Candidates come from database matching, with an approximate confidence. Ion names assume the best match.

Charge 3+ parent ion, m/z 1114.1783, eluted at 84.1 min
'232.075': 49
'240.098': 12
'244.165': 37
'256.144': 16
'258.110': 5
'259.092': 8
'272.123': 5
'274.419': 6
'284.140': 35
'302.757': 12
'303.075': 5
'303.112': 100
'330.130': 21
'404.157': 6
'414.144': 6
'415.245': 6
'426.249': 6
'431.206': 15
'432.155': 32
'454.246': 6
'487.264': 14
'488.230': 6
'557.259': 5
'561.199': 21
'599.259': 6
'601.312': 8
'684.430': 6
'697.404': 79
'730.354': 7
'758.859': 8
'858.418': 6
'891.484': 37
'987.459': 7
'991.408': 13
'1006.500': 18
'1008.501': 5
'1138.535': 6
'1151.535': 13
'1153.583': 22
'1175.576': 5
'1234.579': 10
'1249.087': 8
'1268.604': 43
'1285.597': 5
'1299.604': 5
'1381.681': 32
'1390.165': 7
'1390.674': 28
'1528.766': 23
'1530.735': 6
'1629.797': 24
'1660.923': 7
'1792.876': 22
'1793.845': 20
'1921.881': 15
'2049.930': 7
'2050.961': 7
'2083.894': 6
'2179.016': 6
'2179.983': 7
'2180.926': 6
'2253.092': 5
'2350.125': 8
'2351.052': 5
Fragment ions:
| m/z | ion |
|---|---|
| 232.075 | b2 |
| 240.098 | internal EQ-H2O |
| 244.165 | y2 |
| 256.144 | internal PW-CO |
| 258.110 | internal EQ |
| 259.092 | internal EE |
| 272.123 | internal AAE |
| 284.140 | internal PW |
| 303.112 | b3 |
| 330.130 | internal AEE |
| 404.157 | a4 |
| 414.144 | b4-H2O |
| 431.206 | internal PWF |
| 432.155 | b4 |
| 454.246 | internal PLGW |
| 487.264 | y4 |
| 488.230 | internal PWFG |
| 561.199 | b5 |
| 601.312 | internal PWFGI |
| 697.404 | y6 |
| 730.354 | internal PWFGIE |
| 891.484 | y8 |
| 991.408 | b8 |
| 1006.500 | y9 |
| 1153.583 | y10 |
| 1268.604 | y11 |
| 1381.681 | y12 |
| 1390.165 | y23++ |
| 1390.674 | y23++ iso1 |
| 1528.766 | y13 |
| 1629.797 | y14 |
| 1792.876 | y15 |
| 1921.881 | y16 |
| 2179.016 | y18 |
Match: C[+57.0215]AAEEPWFGIEQEYTFLDFDGHPLGWPK selected as M+1
ID confidence: toss-up, 60%
Other possibilities: C[+57.0215]AAEEPWFGIEQ[+0.9840]EYTFLDFDGHPLGWPK (long shot, 25%)
The extra dalton could be deamidation or an isotope peak.
Neutral mass: 3339.513 Da (M+1 peak)

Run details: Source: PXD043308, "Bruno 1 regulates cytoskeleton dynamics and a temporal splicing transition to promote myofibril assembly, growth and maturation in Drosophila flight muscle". This sample is of Drosophila melanogaster origin. The sample: material: flight muscle. Proteolysis was carried out with trypsin. Instrument = Q Exactive HF; fragmentation = HCD.